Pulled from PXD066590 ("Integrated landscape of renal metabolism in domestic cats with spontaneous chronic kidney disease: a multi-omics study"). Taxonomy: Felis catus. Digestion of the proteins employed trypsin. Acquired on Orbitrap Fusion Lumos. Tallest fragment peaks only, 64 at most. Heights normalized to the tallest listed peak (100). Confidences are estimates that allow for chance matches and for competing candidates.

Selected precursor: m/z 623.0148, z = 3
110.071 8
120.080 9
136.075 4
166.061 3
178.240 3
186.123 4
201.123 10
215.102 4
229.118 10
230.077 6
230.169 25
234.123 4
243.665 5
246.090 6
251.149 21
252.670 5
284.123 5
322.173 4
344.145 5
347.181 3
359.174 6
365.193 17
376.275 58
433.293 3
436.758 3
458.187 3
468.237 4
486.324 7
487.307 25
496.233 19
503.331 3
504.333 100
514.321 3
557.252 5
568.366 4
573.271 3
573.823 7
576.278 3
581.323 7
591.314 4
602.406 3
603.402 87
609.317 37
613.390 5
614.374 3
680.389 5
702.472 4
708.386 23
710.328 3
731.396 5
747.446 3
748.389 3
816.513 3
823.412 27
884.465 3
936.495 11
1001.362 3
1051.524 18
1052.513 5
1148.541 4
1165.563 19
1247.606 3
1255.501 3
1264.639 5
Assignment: LHNMIVDLDNVVQK[TMT6plex] 0.99
PTMs: a TMT 6/10/11-plex tag on K14; Calculated mass: 1866.0236 Da; Source protein: MICOS complex subunit MIC60 (IMMT, A0ABI7VZU1); Location: 330-343; Neutral mass: 1866.023 Da; Stretches of unproven order: L1-H2
Annotated peaks: 376.275 [y1], 504.333 [y2], 252.670 [y2(2+)], 603.402 [y3], 702.472 [y4], 816.513 [y5], 251.149 [b2], 365.193 [b3], 496.233 [b4], 609.317 [b5], 708.386 [b6], 823.412 [b7], 936.495 [b8], 1051.524 [b9], 1165.563 [b10], 1264.639 [b11], 486.324 [y2-H2O], 487.307 [y2-NH3], 347.181 [b3-H2O], 1148.541 [b10-NH3], 1247.606 [b11-NH3], 468.237 [a4], 581.323 [a5], 680.389 [a6], 201.123 [int. DL-CO], 215.102 [int. VD], 229.118 [int. DL], 230.077 [int. DN], 246.090 [int. NM], 344.145 [int. DLD], 359.174 [int. NMI], 458.187 [int. DLDN], 110.071 [imm(H)], 230.169 [tag ion]